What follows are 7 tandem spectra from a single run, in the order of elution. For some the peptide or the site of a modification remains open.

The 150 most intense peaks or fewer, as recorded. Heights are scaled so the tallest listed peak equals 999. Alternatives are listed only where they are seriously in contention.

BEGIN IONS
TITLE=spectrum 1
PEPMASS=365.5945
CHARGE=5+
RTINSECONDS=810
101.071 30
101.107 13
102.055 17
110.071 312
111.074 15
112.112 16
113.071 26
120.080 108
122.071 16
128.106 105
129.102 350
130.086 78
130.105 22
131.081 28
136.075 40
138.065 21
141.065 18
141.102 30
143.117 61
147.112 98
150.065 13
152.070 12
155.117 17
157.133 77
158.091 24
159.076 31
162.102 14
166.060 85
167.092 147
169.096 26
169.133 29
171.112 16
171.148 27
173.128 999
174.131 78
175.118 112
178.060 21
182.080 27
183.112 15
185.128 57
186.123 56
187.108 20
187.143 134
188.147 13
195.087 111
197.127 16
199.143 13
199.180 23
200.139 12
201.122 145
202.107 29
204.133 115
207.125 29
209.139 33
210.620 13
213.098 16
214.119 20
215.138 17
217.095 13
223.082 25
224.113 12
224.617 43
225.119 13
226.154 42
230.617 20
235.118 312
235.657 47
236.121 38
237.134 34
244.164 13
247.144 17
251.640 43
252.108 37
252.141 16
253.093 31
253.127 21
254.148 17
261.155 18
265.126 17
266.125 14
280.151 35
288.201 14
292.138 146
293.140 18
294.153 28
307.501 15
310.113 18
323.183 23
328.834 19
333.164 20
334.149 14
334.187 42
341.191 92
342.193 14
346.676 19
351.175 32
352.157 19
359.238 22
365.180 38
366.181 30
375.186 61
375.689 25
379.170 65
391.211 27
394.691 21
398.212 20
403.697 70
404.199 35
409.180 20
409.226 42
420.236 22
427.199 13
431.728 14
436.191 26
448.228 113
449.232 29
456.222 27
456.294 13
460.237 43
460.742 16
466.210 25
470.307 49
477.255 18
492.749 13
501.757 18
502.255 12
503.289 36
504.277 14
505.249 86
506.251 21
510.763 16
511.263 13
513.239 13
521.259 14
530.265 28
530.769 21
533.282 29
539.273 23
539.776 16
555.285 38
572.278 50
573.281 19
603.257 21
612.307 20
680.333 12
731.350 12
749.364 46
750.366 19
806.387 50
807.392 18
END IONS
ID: SLPHVNVGTIGH(+57.02)VDHGK
Confidence in the match: 0.70
Close rivals: something unlisted (confidence 0.30)
Assignments: 147.112 [y1], 204.133 [y2], 341.191 [y3], 456.222 [y4], 555.285 [y5], 749.364 [y6], 375.186 [y6++], 806.387 [y7], 403.697 [y7++], 460.237 [y8++], 510.763 [y9++], 539.273 [y10++], 201.122 [b2], 129.102 [y1-H2O], 130.086 [y1-NH3], 186.123 [y2-H2O], 187.108 [y2-NH3], 323.183 [y3-H2O], 731.350 [y6-H2O], 394.691 [y7-H2O++], 501.757 [y9-H2O++], 530.265 [y10-H2O++], 183.112 [b2-H2O], 173.128 [a2], 310.113 [DHG internal], 334.187 [PHV internal], 351.175 [HVN internal], 352.157 [VDH internal], 409.180 [H(+57.02)VD internal], 448.228 [PHVN internal], 101.107 [immonium K], 110.071 [immonium H], 111.074 [immonium H isotope], 130.105 [y1-H2O isotope], 174.131 [a2 isotope], 342.193 [y3 isotope], 375.689 [y6++ isotope], 404.199 [y7++ isotope], 449.232 [PHVN internal isotope], 460.742 [y8++ isotope], 502.255 [y9-H2O++ isotope], 511.263 [y9++ isotope], 530.769 [y10-H2O++ isotope], 539.776 [y10++ isotope], 750.366 [y6 isotope], 807.392 [y7 isotope]

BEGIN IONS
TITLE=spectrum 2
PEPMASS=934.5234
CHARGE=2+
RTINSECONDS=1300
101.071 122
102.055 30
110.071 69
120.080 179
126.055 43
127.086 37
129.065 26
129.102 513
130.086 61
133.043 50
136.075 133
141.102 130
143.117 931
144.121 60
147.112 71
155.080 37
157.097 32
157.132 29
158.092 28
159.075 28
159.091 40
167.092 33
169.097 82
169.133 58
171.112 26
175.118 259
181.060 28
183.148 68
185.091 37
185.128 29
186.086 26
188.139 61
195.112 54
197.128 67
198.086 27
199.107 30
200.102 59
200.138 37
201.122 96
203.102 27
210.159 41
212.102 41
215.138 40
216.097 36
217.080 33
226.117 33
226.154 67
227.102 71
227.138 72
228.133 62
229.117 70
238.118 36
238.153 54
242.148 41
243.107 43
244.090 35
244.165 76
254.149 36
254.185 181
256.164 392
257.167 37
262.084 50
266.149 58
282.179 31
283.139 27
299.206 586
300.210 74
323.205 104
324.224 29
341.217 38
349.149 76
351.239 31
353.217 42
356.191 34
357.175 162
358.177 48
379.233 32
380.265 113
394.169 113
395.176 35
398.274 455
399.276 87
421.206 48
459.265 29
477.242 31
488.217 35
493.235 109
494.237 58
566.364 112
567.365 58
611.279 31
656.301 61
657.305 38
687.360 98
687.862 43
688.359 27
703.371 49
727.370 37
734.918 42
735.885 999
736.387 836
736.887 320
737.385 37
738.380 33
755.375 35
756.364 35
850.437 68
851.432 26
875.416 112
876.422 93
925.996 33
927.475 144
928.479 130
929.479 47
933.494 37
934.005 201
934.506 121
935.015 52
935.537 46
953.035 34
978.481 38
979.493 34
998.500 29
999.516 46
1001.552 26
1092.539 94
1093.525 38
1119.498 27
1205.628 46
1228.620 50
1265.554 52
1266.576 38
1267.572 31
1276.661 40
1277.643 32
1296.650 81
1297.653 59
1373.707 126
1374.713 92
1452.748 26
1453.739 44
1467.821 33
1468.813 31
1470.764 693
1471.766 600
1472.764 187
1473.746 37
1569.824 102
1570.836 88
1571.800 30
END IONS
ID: (+57.02)-LKVPPAINQFTQALDR
Confidence in the match: 0.65
Close rivals: LK(+57.02)VPPAINQFTQALDR (confidence 0.05); something unlisted (confidence 0.30)
Assignments, assuming the first: 175.118 [y1], 703.371 [y6], 850.437 [y7], 1092.539 [y9], 1205.628 [y10], 1276.661 [y11], 1373.707 [y12], 687.360 [y12++], 1470.764 [y13], 735.885 [y13++], 1569.824 [y14], 171.112 [b1], 299.206 [b2], 398.274 [b3], 158.092 [y1-NH3], 1452.748 [y13-H2O], 1453.739 [y13-NH3], 727.370 [y13-NH3++], 282.179 [b2-NH3], 380.265 [b3-H2O], 143.117 [a1], 141.102 [PA-CO internal], 157.132 [AI-CO internal], 169.097 [PA internal], 169.133 [VP-CO internal], 185.128 [AI internal], 195.112 [PP internal], 197.128 [VP internal], 200.102 [QA internal], 200.138 [IN-CO internal], 201.122 [LD-CO internal], 228.133 [IN internal], 229.117 [LD internal], 243.107 [NQ internal], 266.149 [PPA internal], 356.191 [INQ internal], 379.233 [PPAI internal], 101.071 [immonium Q], 120.080 [immonium F], 144.121 [a1 isotope], 300.210 [b2 isotope], 399.276 [b3 isotope], 687.862 [y12++ isotope], 688.359 [y12++ 2nd isotope], 736.387 [y13++ isotope], 736.887 [y13++ 2nd isotope], 737.385 [y13++ 3rd isotope], 1374.713 [y12 isotope], 1471.766 [y13 isotope], 1472.764 [y13 2nd isotope], 1570.836 [y14 isotope]

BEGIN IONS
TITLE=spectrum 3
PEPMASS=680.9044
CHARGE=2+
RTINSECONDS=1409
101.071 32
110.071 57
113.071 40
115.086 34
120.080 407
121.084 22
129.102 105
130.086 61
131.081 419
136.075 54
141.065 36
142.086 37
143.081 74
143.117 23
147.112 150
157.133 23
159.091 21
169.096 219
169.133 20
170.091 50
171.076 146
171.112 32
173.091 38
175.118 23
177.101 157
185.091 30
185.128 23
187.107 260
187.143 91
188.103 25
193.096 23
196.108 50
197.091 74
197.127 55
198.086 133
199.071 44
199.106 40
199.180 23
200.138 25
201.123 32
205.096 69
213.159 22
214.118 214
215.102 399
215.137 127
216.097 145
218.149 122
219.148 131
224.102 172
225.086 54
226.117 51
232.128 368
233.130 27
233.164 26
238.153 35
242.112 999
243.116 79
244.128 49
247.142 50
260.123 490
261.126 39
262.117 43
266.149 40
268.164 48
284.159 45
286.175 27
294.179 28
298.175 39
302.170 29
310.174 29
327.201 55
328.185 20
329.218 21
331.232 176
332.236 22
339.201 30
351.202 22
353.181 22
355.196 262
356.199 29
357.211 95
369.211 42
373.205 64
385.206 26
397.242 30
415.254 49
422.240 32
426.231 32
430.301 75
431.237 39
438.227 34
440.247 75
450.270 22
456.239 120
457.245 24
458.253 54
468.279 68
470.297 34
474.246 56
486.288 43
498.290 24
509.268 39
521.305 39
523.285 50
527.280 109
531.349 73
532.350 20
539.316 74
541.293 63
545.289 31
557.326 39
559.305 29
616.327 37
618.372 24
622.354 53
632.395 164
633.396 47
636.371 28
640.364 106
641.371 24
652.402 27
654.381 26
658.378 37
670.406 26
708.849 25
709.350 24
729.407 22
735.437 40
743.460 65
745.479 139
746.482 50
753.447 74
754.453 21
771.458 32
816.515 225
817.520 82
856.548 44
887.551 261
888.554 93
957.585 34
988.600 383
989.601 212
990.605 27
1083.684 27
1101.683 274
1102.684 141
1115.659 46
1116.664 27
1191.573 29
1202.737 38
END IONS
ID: (+57.02)-TTLTAAITTVLAK
Confidence in the match: 0.85
Close rivals: something unlisted (confidence 0.15)
Calculated mass: 1359.7973 Da | Precursor error: -2.3 ppm | Matched intensity: 56%
Assignments: 147.112 [y1], 218.149 [y2], 331.232 [y3], 430.301 [y4], 531.349 [y5], 632.395 [y6], 745.479 [y7], 816.515 [y8], 887.551 [y9], 988.600 [y10], 1101.683 [y11], 1202.737 [y12], 260.123 [b2], 373.205 [b3], 545.289 [b5], 616.327 [b6], 729.407 [b7], 129.102 [y1-H2O], 130.086 [y1-NH3], 200.138 [y2-H2O], 201.123 [y2-NH3], 486.288 [y10-NH3++], 242.112 [b2-H2O], 355.196 [b3-H2O], 456.239 [b4-H2O], 527.280 [b5-H2O], 131.081 [a1], 232.128 [a2], 115.086 [AA-CO internal], 143.081 [AA internal], 157.133 [AI-CO internal], 173.091 [TA internal], 185.128 [AI internal], 187.143 [TL-CO internal], 197.127 [TL-H2O internal], 213.159 [VL internal], 215.137 [TL internal], 226.117 [TAA-H2O internal], 244.128 [TAA internal], 268.164 [LTA-H2O internal], 284.159 [TTV-H2O internal], 286.175 [LTA internal], 302.170 [TTV internal], 357.211 [LTAA internal], 415.254 [ITTV internal], 233.130 [a2 isotope], 243.116 [b2-H2O isotope], 261.126 [b2 isotope], 332.236 [y3 isotope], 356.199 [b3-H2O isotope], 457.245 [b4-H2O isotope], 532.350 [y5 isotope], 633.396 [y6 isotope], 746.482 [y7 isotope], 817.520 [y8 isotope], 888.554 [y9 isotope], 989.601 [y10 isotope], 990.605 [y10 2nd isotope], 1102.684 [y11 isotope]

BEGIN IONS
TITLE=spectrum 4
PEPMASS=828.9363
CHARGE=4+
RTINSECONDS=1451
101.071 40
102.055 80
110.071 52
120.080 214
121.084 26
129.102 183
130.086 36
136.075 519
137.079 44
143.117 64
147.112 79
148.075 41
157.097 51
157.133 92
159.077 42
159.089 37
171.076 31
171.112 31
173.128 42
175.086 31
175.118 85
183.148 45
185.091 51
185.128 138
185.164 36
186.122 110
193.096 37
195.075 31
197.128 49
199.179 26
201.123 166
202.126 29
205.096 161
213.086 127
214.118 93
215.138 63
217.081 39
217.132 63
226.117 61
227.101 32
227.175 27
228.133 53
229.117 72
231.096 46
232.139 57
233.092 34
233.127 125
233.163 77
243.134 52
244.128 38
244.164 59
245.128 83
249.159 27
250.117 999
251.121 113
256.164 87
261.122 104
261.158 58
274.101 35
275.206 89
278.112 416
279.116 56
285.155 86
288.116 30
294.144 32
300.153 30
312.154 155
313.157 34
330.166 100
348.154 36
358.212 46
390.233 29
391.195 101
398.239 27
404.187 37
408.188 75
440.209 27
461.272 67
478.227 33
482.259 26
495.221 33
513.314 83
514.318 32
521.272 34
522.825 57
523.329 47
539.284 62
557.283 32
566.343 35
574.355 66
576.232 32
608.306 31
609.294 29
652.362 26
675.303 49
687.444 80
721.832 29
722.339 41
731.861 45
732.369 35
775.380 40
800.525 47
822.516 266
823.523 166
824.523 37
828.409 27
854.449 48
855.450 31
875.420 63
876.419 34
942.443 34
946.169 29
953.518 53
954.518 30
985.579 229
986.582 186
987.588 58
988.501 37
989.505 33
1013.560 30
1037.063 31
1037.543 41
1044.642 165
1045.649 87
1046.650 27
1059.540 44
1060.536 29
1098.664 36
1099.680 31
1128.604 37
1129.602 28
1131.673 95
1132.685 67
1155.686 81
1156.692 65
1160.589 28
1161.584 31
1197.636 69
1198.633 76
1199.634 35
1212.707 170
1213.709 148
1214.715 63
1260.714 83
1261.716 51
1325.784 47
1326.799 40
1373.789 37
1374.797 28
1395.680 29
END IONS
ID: (+57.02)-GYLSPYFINKPETGSVELESPFILLADKK
Confidence in the match: 0.35
Close rivals: something unlisted (confidence 0.65)
Assignments: 147.112 [y1], 275.206 [y2], 390.233 [y3], 461.272 [y4], 574.355 [y5], 687.444 [y6], 800.525 [y7], 1044.642 [y9], 522.825 [y9++], 1131.673 [y10], 566.343 [y10++], 1260.714 [y11], 1373.789 [y12], 1037.063 [y19++], 278.112 [b2], 391.195 [b3], 478.227 [b4], 129.102 [y1-H2O], 130.086 [y1-NH3], 775.380 [b13-H2O++], 250.117 [a2], 226.117 [GSV-H2O internal], 244.128 [GSV internal], 288.116 [ETG internal], 300.153 [LAD internal], 312.154 [LES-H2O internal], 330.166 [LES internal], 348.154 [SPY internal], 358.212 [PFI internal], 408.188 [PYF internal], 495.221 [SPYF internal], 521.272 [PYFI internal], 102.055 [immonium E], 120.080 [immonium F], 136.075 [immonium Y], 121.084 [immonium F isotope], 137.079 [immonium Y isotope], 251.121 [a2 isotope], 279.116 [b2 isotope], 313.157 [LES-H2O internal isotope], 523.329 [y9++ isotope], 1045.649 [y9 isotope], 1046.650 [y9 2nd isotope], 1132.685 [y10 isotope], 1261.716 [y11 isotope], 1374.797 [y12 isotope]

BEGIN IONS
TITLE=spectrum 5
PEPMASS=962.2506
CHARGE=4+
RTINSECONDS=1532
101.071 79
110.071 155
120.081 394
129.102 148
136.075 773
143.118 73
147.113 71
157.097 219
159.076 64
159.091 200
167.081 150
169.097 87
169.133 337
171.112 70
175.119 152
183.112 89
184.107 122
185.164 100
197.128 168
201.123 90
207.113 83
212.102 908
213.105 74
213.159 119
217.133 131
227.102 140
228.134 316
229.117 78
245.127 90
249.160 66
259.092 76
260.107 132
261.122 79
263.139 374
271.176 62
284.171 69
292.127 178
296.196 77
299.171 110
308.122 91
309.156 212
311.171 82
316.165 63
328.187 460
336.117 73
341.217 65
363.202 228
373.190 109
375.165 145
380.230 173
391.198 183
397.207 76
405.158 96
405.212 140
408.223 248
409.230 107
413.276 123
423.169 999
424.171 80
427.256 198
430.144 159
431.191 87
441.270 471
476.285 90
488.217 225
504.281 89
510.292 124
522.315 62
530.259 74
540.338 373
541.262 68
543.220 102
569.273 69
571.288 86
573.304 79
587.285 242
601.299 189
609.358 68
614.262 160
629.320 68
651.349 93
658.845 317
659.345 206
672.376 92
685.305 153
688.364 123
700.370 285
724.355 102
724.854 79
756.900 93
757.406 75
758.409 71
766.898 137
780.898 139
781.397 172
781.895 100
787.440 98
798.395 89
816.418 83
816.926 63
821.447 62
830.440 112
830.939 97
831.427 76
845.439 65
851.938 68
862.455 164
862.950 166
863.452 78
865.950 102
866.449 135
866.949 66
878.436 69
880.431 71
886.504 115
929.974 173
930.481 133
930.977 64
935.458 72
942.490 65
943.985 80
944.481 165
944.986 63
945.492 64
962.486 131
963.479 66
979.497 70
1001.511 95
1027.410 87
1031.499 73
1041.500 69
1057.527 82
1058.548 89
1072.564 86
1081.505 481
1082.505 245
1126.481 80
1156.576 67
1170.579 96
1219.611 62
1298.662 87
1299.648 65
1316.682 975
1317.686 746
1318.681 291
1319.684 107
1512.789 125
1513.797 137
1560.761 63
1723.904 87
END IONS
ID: VGAYLFVDM(+15.99)AHVAGLVAAGVYPNPVPFADVVTTTTHK at M+2
Confidence in the match: 0.98
Calculated mass: 3842.9706 Da | Matched intensity: 46%
Assignments: 147.113 [y1], 284.171 [y2], 688.364 [y6], 787.440 [y7], 886.504 [y8], 1072.564 [y10], 1316.682 [y12], 658.845 [y12++], 1512.789 [y14], 756.900 [y14++], 1723.904 [y16], 862.455 [y16++], 943.985 [y17++], 157.097 [b2], 228.134 [b3], 391.198 [b4], 504.281 [b5], 651.349 [b6], 724.355 [b14++], 780.898 [b15++], 830.440 [b16++], 865.950 [b17++], 929.974 [b19++], 184.107 [y3-H2O++], 1298.662 [y12-H2O], 1299.648 [y12-NH3], 373.190 [b4-H2O], 1156.576 [b11-CH4SO], 129.102 [a2], 363.202 [a4], 476.285 [a5], 292.127 [GAY internal], 299.171 [VAAG internal], 309.156 [PNP internal], 311.171 [NPV internal], 316.165 [PFA internal], 341.217 [VAGL internal], 375.165 [YPN internal], 405.212 [GAYL internal], 408.223 [PNPV internal], 431.191 [PFAD internal], 530.259 [PFADV internal], 110.071 [immonium H], 120.081 [immonium F], 136.075 [immonium Y], 409.230 [PNPV internal isotope], 659.345 [y12++ isotope], 724.854 [b14++ isotope], 757.406 [y14++ isotope], 781.397 [b15++ isotope], 781.895 [b15++ 2nd isotope], 830.939 [b16++ isotope], 862.950 [y16++ isotope], 863.452 [y16++ 2nd isotope], 866.449 [b17++ isotope], 866.949 [b17++ 2nd isotope], 930.481 [b19++ isotope], 930.977 [b19++ 2nd isotope], 944.481 [y17++ isotope], 944.986 [y17++ 2nd isotope], 945.492 [y17++ 3rd isotope], 1317.686 [y12 isotope], 1318.681 [y12 2nd isotope], 1319.684 [y12 3rd isotope], 1513.797 [y14 isotope]

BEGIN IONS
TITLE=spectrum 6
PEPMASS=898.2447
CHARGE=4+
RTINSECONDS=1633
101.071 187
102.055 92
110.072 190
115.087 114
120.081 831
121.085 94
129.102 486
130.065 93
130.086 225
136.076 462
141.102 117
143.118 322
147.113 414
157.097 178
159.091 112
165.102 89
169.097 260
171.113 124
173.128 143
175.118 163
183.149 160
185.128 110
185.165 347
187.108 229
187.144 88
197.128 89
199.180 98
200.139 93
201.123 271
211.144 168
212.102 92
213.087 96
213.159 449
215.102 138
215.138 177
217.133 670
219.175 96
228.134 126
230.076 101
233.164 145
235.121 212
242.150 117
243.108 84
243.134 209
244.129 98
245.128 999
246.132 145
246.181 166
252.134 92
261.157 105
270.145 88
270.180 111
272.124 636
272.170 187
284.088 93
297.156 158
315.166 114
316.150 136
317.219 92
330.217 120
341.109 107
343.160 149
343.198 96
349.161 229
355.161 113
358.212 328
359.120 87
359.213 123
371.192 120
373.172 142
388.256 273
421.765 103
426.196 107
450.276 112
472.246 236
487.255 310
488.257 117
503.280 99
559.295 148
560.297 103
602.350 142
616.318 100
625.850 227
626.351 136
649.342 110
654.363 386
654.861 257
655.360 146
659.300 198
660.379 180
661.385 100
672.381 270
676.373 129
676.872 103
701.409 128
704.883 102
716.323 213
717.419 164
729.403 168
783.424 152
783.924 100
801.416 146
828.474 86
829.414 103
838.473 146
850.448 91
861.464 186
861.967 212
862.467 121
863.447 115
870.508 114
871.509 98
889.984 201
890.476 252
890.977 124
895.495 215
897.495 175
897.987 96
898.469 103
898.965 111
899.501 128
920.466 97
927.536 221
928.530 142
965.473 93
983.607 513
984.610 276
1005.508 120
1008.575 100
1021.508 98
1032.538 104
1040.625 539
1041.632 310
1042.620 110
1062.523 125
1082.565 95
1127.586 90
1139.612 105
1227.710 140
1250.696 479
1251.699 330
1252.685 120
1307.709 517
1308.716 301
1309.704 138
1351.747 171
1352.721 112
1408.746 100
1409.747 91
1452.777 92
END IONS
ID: LVVPHNPIIPFIEGDGIGVDVTPAMIH(+57.02)VVDAAVK
Confidence in the match: 0.40
Close rivals: something unlisted (confidence 0.60)
Assignments: 147.113 [y1], 246.181 [y2], 317.219 [y3], 388.256 [y4], 503.280 [y5], 602.350 [y6], 701.409 [y7], 895.495 [y8], 1008.575 [y9], 1139.612 [y10], 1307.709 [y12], 654.363 [y12++], 1408.746 [y13], 704.883 [y13++], 861.464 [y16++], 889.984 [y17++], 1032.538 [y20++], 213.159 [b2], 660.379 [b6], 870.508 [b8], 983.607 [b9], 1227.710 [b11], 129.102 [y1-H2O], 130.086 [y1-NH3], 243.134 [y5-H2O++], 185.165 [a2], 228.134 [GIG internal], 230.076 [GDG internal], 242.150 [AAV internal], 252.134 [TPA-H2O internal], 270.145 [TPA internal], 270.180 [IGV internal], 272.124 [GVD internal], 316.150 [DVT internal], 343.160 [GDGI internal], 349.161 [PHN internal], 358.212 [IPF internal], 359.120 [EGDG internal], 371.192 [GVDV internal], 487.255 [PFIE internal], 559.295 [PHNPI internal], 659.300 [PFIEGD internal], 672.381 [PHNPII internal], 102.055 [immonium E], 110.072 [immonium H], 120.081 [immonium F], 121.085 [immonium F isotope], 359.213 [IPF internal isotope], 488.257 [PFIE internal isotope], 560.297 [PHNPI internal isotope], 654.861 [y12++ isotope], 655.360 [y12++ 2nd isotope], 661.385 [b6 isotope], 861.967 [y16++ isotope], 862.467 [y16++ 2nd isotope], 871.509 [b8 isotope], 984.610 [b9 isotope], 1308.716 [y12 isotope], 1409.747 [y13 isotope]

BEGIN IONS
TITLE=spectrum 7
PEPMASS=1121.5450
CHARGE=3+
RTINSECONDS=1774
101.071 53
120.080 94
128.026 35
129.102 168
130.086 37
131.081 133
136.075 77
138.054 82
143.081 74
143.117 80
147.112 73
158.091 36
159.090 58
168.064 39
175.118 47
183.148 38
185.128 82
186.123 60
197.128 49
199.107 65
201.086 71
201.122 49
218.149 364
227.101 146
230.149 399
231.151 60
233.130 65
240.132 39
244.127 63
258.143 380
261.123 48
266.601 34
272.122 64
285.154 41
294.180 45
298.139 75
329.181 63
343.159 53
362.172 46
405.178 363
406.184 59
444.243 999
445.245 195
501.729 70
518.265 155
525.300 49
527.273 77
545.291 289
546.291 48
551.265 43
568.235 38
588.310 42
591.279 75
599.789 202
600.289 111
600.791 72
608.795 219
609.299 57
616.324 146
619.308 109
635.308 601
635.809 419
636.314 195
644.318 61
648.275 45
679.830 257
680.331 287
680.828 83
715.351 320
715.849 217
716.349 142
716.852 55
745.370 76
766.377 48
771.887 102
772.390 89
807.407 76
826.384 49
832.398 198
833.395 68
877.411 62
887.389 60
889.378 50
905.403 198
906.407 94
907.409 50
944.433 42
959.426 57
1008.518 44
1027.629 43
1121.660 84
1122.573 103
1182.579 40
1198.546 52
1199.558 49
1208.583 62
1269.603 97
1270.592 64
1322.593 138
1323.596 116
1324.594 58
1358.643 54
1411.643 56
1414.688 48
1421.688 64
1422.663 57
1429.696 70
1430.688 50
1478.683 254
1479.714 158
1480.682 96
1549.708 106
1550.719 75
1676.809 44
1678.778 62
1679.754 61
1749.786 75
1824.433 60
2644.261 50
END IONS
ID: (+57.02)-TVM(+15.99)ITGDNPLTAAAIAAEAGVDDFLSEATPEAK
Confidence in the match: 0.65
Close rivals: something unlisted (confidence 0.35)
Assignments: 147.112 [y1], 218.149 [y2], 444.243 [y4], 545.291 [y5], 616.324 [y6], 745.370 [y7], 832.398 [y8], 1322.593 [y12], 1421.688 [y13], 1478.683 [y14], 1549.708 [y15], 1678.778 [y16], 1749.786 [y17], 1479.714 [y30++], 258.143 [b2], 405.178 [b3], 518.265 [b4], 619.308 [b5], 905.403 [b8], 1358.643 [b13], 1429.696 [b14], 129.102 [y1-H2O], 130.086 [y1-NH3], 201.122 [y2-NH3], 329.181 [y3-H2O], 527.273 [y5-H2O], 766.377 [y15-H2O++], 1414.688 [y29-NH3++], 240.132 [b2-H2O], 887.389 [b8-H2O], 1269.603 [b12-H2O], 131.081 [a1], 230.149 [a2], 143.081 [AA internal], 185.128 [AI internal], 199.107 [TP internal], 201.086 [AE internal], 227.101 [PE internal], 233.130 [M(+15.99)I-CO internal], 244.127 [TAA internal], 261.123 [M(+15.99)I internal], 272.122 [AAE internal], 298.139 [PEA internal], 343.159 [AAEA internal], 362.172 [M(+15.99)IT internal], 525.300 [PLTAAA internal], 120.080 [immonium F], 231.151 [a2 isotope], 406.184 [b3 isotope], 445.245 [y4 isotope], 546.291 [y5 isotope], 833.395 [y8 isotope], 906.407 [b8 isotope], 907.409 [b8 2nd isotope], 1323.596 [y12 isotope], 1324.594 [y12 2nd isotope], 1430.688 [b14 isotope], 1550.719 [y15 isotope]

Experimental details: Peptides were generated by digestion with trypsin. The mass spectrometer used was Q Exactive HF, with HCD as the fragmentation method.